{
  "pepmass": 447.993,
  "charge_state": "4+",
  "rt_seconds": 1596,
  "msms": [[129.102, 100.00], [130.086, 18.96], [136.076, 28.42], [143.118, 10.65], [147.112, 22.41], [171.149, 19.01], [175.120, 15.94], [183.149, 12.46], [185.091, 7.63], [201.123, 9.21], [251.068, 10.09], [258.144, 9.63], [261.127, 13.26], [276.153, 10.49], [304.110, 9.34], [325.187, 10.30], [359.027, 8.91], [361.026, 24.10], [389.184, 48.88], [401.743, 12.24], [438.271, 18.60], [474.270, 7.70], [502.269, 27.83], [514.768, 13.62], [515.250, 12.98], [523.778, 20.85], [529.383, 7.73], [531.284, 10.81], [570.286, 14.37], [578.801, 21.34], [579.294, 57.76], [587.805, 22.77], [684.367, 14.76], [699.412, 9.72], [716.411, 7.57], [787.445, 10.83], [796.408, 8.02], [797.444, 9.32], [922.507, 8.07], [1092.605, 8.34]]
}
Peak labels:
mz,ion
129.102,y1-H2O
579.294,y9-NH3²⁺
389.184,b3
502.269,b4
587.805,y9²⁺
147.112,y1
578.801,y9-H2O²⁺
523.778,y8²⁺
130.086,y1-NH3
438.271,b4-CH4SO
684.367,b11-NH3²⁺
514.768,y8-H2O²⁺
261.127,b2
401.743,y6²⁺
276.153,y2
325.187,b3-CH4SO
258.144,y2-H2O
474.270,a4
Sequences that fit:
#1 M(ox)LQLLQEDLRKEEK - near certain
Mods: oxidation on M1; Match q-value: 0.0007; Protein: FERM domain-containing protein (PMEA_00008696, A0AAU9WPV4); Measured neutral mass: 1787.943 Da; Residues the ladder does not order: M1-L2, E7-D8, L9-E12

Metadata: The sample comes from Pocillopora acuta. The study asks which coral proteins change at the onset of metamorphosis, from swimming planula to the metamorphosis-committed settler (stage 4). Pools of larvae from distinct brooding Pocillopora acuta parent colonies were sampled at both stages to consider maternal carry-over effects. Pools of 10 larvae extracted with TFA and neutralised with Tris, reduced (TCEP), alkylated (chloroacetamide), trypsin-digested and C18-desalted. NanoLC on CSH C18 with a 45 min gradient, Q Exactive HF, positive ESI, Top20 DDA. Experimental condition: material: whole larvae (pool of 10); time: planula larva. Cleaved with trypsin. MS2 spectra: HCD, acquired on Q Exactive HF.